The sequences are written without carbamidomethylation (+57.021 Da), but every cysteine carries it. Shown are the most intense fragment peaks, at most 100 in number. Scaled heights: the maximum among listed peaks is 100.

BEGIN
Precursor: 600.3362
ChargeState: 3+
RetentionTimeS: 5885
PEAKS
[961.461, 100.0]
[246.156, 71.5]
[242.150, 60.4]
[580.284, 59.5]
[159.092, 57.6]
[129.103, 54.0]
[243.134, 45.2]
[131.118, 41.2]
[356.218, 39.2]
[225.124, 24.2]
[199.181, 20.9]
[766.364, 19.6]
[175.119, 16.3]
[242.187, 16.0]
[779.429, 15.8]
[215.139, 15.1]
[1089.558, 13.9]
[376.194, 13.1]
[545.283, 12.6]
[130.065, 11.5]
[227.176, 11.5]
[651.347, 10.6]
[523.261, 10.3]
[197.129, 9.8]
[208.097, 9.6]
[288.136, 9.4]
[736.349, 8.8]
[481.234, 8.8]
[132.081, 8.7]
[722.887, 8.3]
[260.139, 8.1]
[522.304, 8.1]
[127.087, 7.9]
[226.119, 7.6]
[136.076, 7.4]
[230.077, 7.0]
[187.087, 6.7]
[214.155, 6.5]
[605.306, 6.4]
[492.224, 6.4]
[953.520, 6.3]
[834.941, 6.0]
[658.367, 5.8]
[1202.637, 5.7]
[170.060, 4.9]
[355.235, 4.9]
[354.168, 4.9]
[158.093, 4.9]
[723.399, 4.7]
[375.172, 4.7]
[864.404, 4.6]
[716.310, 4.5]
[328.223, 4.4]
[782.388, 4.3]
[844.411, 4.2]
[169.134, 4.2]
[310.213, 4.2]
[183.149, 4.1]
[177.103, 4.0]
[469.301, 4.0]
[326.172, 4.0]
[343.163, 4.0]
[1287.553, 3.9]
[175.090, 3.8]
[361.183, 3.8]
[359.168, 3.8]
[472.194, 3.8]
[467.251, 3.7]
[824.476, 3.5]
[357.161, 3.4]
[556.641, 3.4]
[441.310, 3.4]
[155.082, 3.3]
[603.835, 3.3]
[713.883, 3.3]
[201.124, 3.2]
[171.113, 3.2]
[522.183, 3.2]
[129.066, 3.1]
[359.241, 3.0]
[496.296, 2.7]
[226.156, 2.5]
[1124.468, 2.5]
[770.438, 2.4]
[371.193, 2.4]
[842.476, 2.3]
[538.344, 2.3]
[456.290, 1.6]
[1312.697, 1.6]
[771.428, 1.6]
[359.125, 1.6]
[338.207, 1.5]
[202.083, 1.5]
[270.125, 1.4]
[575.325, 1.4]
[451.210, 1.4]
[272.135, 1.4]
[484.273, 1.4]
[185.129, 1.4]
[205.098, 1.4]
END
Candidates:
  LQLELLKPQMIMDAR	very high
Modifications: none
Molecular formula: C79H139N21O22S2
Intensity explained: 43%
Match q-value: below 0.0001
Peak annotations: y1-NH3 (158.093); y1 (175.119); a2 (214.155); b2-NH3 (225.124); b2 (242.150); y2 (246.156); b3-NH3 (338.207); b3 (355.235); internal LEL (356.218); internal PQM (357.161); y3 (361.183); internal QLE (371.193); b4-NH3 (467.251); internal LELL (469.301); y8^2 (481.234); b4 (484.273); y4 (492.224); y9^2 (545.283); y5 (605.306); y11^2 (658.367); y12-H2O^2 (713.883); internal PQMIMD (716.310); y12^2 (722.887); y6 (736.349); y13^2 (779.429); y14-NH3^2 (834.941); y7 (864.404); y8 (961.461); y9 (1089.558); y10 (1202.637)
Further peaks fit a co-eluting peptide: ILTWYDNEWGFSNR, 3+, precursor 600.95. Ions: b2 (227.176); b3 (328.223); y3 (376.194); y4 (523.261); y5 (580.284); y6 (766.364)

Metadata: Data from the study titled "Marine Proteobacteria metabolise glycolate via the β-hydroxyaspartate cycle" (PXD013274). Organism(s): Paracoccus denitrificans PD1222. Experimental condition: strain: PD1222; material: cells; time: mid-exponential phase; extract: SDS lysate, tryptic peptides (SP3). Digestion protease: trypsin. For these measurements the instrument was Q Exactive.